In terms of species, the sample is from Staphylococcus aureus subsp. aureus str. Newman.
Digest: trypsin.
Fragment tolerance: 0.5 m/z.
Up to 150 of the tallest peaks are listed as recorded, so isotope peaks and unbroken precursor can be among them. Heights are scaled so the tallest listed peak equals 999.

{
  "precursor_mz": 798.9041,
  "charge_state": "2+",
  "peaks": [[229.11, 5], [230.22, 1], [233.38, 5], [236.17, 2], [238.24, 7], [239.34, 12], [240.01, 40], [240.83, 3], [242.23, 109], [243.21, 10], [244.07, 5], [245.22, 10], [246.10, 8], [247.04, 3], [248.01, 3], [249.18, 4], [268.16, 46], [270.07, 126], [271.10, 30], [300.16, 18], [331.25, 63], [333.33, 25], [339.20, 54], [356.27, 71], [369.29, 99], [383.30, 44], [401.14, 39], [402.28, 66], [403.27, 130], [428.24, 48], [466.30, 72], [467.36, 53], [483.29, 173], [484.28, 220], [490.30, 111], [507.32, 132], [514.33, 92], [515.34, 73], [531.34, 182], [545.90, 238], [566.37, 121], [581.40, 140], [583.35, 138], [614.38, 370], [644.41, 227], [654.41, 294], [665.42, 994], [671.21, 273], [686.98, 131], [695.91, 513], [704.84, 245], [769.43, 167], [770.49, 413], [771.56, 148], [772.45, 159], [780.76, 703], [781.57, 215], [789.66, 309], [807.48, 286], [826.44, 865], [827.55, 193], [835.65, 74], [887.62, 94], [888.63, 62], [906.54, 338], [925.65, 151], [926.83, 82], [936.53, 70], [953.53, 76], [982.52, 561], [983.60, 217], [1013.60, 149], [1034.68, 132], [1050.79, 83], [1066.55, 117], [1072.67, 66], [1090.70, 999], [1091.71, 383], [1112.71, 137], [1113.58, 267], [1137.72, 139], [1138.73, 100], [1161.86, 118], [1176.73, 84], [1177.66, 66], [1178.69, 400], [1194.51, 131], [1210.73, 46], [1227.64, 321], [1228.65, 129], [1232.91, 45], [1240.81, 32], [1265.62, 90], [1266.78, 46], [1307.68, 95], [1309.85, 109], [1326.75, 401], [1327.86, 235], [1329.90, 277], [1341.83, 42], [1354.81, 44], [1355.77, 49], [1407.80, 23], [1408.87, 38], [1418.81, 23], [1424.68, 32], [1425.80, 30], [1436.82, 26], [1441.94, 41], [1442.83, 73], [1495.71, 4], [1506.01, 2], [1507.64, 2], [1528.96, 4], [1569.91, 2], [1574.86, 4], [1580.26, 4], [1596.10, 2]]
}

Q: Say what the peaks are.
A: y3 = 403.27 | y4 = 531.34 | y5 = 644.41 | y6 = 807.48 | y7 = 906.54 | y8 = 1034.68 | y10 = 1178.69 | y11 = 1307.68 | y11²⁺ = 654.41 | y12 = 1408.87 | y12²⁺ = 704.84 | b9 = 953.53 | b10 = 1066.55 | b11 = 1194.51 | b12 = 1341.83 | b13 = 1442.83 | y4-NH3 = 514.33 | y12-H2O²⁺ = 695.91 | b4-H2O = 401.14 | b8-H2O = 772.45 | b9-NH3 = 936.53 | b13-H2O = 1424.68 | prec-H2O²⁺ = 789.66

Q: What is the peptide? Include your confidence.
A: TSTESGQVYLQFTK(+8.01), near certain, 99%

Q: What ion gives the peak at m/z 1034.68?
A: The signal at m/z 1034.68 corresponds to y8, namely the last 8 residues (QVYLQFTK), charge 1+.

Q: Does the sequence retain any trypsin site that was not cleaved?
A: No missed cleavages.

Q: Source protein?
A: Sucrose-6-phosphate hydrolase (scrB, A0A0H3K9M9), residues 473 to 486.

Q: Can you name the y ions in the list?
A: y3, y4, y5, y6, y7, y8, y10, y11 and y12.